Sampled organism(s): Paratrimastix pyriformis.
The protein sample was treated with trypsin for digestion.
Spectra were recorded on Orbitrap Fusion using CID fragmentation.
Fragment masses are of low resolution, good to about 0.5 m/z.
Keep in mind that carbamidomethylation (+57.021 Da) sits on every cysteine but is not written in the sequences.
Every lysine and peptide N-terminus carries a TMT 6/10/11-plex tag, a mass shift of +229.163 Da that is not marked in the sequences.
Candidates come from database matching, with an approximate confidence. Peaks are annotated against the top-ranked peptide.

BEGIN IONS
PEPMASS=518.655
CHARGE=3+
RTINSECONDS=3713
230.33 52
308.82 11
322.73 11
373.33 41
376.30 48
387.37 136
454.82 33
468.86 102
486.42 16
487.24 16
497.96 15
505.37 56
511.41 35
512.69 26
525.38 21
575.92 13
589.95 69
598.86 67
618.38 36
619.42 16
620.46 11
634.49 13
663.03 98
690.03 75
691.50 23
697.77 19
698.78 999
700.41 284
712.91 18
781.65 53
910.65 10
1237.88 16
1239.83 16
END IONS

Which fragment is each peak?
m/z 376.30: y(1) +K
m/z 505.37: y(2) +E
m/z 618.38: y(3) +I
m/z 781.65: y(4) +Y
m/z 387.37: b(3)^2 +GKE
m/z 468.86: b(4)^2 +Y
m/z 525.38: b(5)^2 +I
m/z 589.95: b(6)^2 +E
m/z 512.69: precursor-H2O^3
m/z 619.42: y(3) isotope

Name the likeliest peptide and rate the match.
#1 GKEYIEK - firm